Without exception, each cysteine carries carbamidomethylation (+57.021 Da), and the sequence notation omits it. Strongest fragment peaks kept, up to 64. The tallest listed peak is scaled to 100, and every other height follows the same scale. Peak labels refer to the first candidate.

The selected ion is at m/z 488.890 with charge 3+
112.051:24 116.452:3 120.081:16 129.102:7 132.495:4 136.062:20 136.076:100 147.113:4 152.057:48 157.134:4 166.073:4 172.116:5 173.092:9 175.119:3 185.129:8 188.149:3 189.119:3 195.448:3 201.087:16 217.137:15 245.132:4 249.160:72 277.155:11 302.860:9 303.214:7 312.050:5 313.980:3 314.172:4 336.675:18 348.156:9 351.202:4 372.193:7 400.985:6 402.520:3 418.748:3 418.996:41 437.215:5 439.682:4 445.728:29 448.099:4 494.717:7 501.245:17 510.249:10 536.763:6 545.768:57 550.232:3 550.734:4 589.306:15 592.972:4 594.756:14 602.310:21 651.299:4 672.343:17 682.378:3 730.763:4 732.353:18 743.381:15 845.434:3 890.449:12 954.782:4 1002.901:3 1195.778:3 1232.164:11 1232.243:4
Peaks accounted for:
| m/z | ion |
|---|---|
| 147.11 | y1 +K |
| 303.21 | y2 +R |
| 589.31 | y5 +GND |
| 494.72 | y8^2 +FAT[+79.9663] |
| 594.76 | y10^2 +AE |
| 651.30 | y11^2 +L |
| 277.16 | b2 +YL |
| 129.10 | y1-H2O |
| 672.34 | y6-H3PO4 |
| 336.68 | y6-H3PO4^2 |
| 743.38 | y7-H3PO4 |
| 372.19 | y7-H3PO4^2 |
| 890.45 | y8-H3PO4 |
| 445.73 | y8-H3PO4^2 |
| 510.25 | y9-H3PO4^2 |
| 550.23 | y9-H2O^2 |
| 545.77 | y10-H3PO4^2 |
| 602.31 | y11-H3PO4^2 |
| 249.16 | a2 |
| 157.13 | int LA-CO |
| 173.09 | int AE-CO |
| 185.13 | int LA |
| 201.09 | int AE |
| 314.17 | int LAE |
| 348.16 | int AEF |
| 120.08 | imm F |
| 136.08 | imm Y |
| 550.73 | y9-H2O^2 13C |
Candidates:
  YLAEFAT[+79.9663]GNDRK, probability 99%
Calculated mass: 1463.6446 Da | Matched intensity: 62% | Species: Homo sapiens | Residues whose order the peaks leave open: A3-E4, F5-T7, G8-D10

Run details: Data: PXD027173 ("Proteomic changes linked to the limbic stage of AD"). The biological material was derived from Homo sapiens. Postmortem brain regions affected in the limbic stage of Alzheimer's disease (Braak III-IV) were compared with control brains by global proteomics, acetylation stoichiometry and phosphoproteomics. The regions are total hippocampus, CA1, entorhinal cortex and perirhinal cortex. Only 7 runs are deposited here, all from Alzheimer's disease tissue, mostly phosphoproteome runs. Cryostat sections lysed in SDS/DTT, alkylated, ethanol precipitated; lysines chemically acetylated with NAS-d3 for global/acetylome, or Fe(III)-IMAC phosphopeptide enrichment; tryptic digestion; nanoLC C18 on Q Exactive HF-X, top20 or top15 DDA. The sample: material: brain tissue, entorhinal cortex; clinical group: Alzheimer's disease (Braak stage III-IV); extract: Fe(III)-IMAC phosphopeptide enrichment. The peptides result from digestion with trypsin. The fragmentation method was HCD.